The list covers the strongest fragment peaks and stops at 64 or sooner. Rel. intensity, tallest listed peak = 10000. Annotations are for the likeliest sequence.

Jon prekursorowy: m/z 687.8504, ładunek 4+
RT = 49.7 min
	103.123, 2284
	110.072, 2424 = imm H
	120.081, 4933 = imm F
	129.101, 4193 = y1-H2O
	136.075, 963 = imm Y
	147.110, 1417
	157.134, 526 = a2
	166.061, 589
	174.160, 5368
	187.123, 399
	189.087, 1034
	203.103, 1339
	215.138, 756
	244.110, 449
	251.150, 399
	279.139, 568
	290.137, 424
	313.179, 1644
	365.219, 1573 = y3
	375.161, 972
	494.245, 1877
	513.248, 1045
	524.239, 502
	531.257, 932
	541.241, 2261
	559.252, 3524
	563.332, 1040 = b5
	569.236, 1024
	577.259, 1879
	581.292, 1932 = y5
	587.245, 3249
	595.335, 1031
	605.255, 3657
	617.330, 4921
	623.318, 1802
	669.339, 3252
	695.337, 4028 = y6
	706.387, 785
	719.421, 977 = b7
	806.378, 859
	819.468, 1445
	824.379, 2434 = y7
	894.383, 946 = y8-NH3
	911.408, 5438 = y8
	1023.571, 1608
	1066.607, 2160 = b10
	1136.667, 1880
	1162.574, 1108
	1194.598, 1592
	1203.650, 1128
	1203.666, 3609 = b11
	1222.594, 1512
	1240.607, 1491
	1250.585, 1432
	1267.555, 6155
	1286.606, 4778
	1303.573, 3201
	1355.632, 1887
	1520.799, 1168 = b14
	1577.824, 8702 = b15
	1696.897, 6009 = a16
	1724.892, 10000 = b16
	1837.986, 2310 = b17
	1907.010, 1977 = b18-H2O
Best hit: IAQLHGVSFIHPGYGFLSENSEFAK
Probability: 0.99
PTMs: none
Molecular formula: C128H186N32O36
Precursor error: +0.6 ppm

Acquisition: Digested with trypsin.